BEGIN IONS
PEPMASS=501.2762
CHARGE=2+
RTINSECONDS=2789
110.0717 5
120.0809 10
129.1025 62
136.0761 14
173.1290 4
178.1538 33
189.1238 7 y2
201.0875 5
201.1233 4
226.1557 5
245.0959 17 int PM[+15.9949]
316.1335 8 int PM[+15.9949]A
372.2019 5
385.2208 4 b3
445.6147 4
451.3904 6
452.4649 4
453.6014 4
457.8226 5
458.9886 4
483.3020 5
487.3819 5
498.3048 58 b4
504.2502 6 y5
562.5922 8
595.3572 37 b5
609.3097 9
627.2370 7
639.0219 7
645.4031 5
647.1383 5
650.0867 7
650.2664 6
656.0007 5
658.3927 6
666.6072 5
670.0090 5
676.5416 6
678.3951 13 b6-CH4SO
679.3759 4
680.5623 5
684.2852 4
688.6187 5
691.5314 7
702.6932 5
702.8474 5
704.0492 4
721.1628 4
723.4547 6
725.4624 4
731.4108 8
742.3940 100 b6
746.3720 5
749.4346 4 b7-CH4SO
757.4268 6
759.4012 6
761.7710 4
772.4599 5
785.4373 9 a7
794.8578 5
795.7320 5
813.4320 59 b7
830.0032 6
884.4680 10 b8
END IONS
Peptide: REVIPM[+15.9949]AAV - 99%
Mods: oxidation on M6 | Chemical formula: C43H76N12O13S | Monoisotopic mass: 1000.5376 Da | Matched intensity: 48% | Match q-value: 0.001 | Protein match: Bcl-2-like protein 1 (BCL2L1, Q07817) | Residues: 78-86 | Protein's organism: Homo sapiens

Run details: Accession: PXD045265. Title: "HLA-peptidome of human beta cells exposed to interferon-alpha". Organism(s): Homo sapiens. The sample: strain: ECN90 beta-cell line; material: pancreatic beta cells; treatment: interferon-alpha; fraction: even HPLC fractions pool. A protease was not used on the sample before the peptides were measured. MS instrument: Q Exactive HF.